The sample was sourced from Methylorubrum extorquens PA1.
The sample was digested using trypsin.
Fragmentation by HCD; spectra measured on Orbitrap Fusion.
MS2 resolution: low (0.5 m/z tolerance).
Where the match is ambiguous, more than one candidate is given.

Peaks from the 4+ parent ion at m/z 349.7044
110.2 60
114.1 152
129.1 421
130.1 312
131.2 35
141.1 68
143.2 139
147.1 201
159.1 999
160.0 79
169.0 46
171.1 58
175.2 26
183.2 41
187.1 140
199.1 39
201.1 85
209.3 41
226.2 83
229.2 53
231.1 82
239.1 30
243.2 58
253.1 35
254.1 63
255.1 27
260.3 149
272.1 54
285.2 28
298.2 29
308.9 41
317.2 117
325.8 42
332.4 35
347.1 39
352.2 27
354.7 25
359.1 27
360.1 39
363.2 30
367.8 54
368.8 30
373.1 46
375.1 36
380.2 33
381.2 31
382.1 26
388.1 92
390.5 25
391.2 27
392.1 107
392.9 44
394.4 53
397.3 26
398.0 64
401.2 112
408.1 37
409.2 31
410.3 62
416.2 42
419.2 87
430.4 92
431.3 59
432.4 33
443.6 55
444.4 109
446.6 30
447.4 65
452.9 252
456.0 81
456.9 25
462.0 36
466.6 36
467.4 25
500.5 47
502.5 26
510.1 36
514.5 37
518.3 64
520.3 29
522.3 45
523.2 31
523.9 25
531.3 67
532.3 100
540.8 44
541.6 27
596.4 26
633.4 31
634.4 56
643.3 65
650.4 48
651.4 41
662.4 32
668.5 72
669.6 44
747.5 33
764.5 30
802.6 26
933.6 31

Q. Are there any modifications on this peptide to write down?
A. The answer is no.

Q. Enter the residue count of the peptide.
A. 13 residues long.

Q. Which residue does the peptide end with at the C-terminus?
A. It is lysine (K).

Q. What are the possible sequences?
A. SVEGINKHTGILK
Chance of being right: 0.99
Competing matches: none

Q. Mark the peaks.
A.
110.2	H immonium
129.1	y1-H2O
147.1	y1
159.1	a2
187.1	b2
260.3	y2
430.4	y4
456.0	y8++
531.3	y5
668.5	y6